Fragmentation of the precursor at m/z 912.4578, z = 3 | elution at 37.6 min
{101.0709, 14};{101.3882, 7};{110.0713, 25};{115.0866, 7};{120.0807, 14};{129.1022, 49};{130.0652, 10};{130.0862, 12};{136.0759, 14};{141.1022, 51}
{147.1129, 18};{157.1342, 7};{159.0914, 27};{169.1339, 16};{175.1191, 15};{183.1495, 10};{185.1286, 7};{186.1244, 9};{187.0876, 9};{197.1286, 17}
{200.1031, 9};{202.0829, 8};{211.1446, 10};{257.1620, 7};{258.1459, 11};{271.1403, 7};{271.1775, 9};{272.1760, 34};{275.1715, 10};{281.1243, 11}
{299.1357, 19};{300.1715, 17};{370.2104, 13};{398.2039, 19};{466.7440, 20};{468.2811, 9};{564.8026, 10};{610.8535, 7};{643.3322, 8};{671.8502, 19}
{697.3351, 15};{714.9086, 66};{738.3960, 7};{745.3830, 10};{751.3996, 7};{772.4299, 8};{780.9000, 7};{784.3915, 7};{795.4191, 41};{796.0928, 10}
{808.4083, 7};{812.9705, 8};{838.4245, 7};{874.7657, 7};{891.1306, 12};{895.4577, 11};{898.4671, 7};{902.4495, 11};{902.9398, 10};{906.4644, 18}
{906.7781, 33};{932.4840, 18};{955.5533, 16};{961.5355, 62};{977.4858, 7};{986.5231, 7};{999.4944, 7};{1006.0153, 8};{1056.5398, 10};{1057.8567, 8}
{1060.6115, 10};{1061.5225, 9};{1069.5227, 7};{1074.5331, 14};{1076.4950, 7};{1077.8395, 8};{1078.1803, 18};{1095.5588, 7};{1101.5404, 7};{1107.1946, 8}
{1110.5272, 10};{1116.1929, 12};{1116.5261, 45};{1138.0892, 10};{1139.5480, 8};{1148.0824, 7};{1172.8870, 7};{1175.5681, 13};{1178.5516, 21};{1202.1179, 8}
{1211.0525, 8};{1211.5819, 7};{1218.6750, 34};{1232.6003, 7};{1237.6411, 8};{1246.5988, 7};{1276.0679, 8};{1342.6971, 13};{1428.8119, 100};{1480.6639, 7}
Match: IAEFHNRFLVDFANEHGATFMLR
Match confidence: 0.99
Could also be: none in contention
Formula: C125H183N35O33S; Precursor error: +2.8 ppm; Explained intensity: 24%; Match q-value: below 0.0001; Protein's organism: Akkermansia muciniphila
Annotation:
y7	795.4191
precursor-NH3+++	906.7781
imm(H)	110.0713
y8++	466.7440
b11++	671.8502
y8	932.4840
precursor-H2O+++	906.4644
y1	175.1191
y12++	697.3351
imm(F)	120.0807
y10	1175.5681
b11	1342.6971
b15++	902.4495
b9++	564.8026
b12++	745.3830
y2-NH3	271.1775
y9	1061.5225
b2	185.1286
b13++	780.9000
y20++	1211.5819
a2	157.1342
y18++	1069.5227
b17++	999.4944
y11	1246.5988
y6	738.3960
y22+++	874.7657

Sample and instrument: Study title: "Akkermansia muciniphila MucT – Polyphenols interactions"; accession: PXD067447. The sample derives from Akkermansia muciniphila ATCC BAA-835. Sample conditions: strain: MucT (ATCC BAA-835); material: cells; medium: basal medium; treatment: vehicle control; time: 21 h. Protein digestion was performed with trypsin. Mass spectrometer Orbitrap Exploris 480, fragmentation HCD.